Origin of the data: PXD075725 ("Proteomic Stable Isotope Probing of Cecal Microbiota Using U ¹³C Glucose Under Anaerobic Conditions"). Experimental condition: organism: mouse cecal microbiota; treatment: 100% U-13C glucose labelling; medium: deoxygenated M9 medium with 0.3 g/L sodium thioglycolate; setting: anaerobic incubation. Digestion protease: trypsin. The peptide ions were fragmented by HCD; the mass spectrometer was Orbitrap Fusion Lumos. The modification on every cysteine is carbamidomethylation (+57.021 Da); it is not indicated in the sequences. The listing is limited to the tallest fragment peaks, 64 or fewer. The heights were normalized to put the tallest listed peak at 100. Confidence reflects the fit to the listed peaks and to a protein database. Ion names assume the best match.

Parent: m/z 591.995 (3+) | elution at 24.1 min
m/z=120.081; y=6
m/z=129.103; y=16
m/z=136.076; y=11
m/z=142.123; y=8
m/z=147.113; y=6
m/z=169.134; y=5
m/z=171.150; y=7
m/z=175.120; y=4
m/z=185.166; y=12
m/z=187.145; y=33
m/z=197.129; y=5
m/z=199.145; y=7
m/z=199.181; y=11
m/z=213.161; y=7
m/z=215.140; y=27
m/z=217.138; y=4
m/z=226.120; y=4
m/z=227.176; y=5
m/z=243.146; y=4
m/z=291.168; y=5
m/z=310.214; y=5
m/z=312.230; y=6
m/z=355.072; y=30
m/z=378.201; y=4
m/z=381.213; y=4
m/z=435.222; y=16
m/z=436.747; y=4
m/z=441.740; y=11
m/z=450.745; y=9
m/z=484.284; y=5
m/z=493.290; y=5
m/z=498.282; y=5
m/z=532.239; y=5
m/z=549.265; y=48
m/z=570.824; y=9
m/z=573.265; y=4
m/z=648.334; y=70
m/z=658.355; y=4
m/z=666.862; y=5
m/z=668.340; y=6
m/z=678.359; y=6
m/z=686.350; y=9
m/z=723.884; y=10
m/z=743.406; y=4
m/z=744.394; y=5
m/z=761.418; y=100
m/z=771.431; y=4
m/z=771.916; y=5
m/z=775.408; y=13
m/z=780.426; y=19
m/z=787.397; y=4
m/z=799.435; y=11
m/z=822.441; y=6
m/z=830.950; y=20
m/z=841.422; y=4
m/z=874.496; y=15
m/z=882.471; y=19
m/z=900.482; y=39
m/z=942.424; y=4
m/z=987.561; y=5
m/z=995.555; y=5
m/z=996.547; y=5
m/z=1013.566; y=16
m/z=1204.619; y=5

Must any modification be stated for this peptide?
No, none to report.

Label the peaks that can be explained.
147.113  y1
291.168  y3
378.201  y4
435.222  y5
549.265  y6
648.334  y7
761.418  y8
381.213  y8 2+
874.496  y9
1204.619  y12
666.862  y13 2+
723.884  y14 2+
780.426  y15 2+
830.950  y16 2+
215.140  b2
799.435  b7
900.482  b8
450.745  b8 2+
1013.566  b9
129.103  y1-H2O
532.239  y6-NH3
743.406  y8-H2O
744.394  y8-NH3
658.355  y13-NH3 2+
771.916  y15-NH3 2+
822.441  y16-NH3 2+
197.129  b2-H2O
310.214  b3-H2O
882.471  b8-H2O
441.740  b8-H2O 2+
995.555  b9-H2O
996.547  b9-NH3
498.282  b9-H2O 2+
187.145  a2
185.166  int(IV-CO)
199.181  int(II-CO)
213.161  int(IV)
227.176  int(II)
243.146  int(NK)

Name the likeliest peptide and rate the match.
ITINKDNTIIVNGSGSK
P(correct): 99%
Competing matches: n/a